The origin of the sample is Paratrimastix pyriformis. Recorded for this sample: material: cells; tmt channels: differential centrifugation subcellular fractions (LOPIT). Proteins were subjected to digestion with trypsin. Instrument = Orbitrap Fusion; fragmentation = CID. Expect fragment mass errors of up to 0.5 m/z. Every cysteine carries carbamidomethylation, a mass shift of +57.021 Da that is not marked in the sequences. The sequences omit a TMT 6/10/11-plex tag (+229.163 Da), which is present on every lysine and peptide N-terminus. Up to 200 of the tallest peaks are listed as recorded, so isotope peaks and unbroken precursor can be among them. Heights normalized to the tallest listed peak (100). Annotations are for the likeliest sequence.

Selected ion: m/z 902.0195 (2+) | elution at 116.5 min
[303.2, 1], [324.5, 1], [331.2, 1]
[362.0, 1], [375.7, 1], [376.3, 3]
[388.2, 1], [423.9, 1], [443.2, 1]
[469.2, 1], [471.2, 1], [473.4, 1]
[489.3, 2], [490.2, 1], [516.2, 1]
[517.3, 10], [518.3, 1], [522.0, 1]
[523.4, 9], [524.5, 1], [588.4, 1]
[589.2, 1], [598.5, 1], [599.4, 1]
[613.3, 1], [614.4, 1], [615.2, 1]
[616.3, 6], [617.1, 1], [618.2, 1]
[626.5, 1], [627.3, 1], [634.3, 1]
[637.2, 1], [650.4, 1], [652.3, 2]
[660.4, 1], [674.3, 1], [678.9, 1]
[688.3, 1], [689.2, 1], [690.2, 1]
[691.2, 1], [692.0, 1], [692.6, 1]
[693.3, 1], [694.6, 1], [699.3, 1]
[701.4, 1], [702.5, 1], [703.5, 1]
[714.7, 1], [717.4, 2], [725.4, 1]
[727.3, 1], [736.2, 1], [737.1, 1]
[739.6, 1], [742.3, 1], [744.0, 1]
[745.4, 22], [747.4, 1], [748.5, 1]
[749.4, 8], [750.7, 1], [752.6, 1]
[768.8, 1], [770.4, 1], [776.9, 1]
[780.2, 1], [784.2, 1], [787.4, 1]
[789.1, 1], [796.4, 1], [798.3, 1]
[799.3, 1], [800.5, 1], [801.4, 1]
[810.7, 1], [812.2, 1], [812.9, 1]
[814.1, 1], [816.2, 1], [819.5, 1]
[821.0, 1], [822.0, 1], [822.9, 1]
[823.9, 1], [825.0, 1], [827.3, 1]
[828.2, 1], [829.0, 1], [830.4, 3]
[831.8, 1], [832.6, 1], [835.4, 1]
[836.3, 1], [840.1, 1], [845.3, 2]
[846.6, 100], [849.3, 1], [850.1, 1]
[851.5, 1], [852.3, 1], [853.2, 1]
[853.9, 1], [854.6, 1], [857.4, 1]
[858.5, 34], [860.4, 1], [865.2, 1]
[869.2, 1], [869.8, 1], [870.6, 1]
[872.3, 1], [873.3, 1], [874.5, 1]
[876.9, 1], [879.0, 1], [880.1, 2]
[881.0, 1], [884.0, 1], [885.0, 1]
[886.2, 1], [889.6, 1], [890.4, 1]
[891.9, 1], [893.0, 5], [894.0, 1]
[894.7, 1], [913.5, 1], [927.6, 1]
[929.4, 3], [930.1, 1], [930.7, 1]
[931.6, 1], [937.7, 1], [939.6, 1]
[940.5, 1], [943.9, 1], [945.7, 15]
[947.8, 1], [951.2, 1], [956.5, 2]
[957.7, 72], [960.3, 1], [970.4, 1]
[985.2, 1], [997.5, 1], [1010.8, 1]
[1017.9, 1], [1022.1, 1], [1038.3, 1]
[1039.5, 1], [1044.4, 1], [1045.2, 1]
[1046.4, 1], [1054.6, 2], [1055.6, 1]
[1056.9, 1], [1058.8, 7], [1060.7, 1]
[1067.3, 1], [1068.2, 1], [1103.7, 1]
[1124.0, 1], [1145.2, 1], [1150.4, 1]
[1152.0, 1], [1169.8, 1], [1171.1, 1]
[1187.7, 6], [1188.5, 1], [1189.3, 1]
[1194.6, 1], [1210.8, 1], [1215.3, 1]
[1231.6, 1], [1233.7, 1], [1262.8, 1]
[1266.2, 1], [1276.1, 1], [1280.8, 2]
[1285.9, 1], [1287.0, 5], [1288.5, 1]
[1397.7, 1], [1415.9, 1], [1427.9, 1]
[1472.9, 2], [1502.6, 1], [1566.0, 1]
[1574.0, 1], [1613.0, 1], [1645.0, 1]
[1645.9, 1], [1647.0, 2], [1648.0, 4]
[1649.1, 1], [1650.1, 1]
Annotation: y1 (376.3); y2 (523.4); y4 (749.4); y5 (846.6); y6 (945.7); y7 (1058.8); y8 (1187.7); y9 (1287.0); b3 (517.3); b4 (616.3); b5 (745.4); b6 (858.5); b7 (957.7); b10 (1280.8); a3 (489.3); a6 (830.4); prec-H2O++ (893.0); b3 isotope (518.3); y2 isotope (524.5); b4 isotope (617.1)
Top hit: TGEVEIVPPEFK
How sure: very high, 99%
Other candidates: none
Backbone bonds with an ion: 8 of 11
Protein's organism: Paratrimastix pyriformis
Neutral mass: 1802.024 Da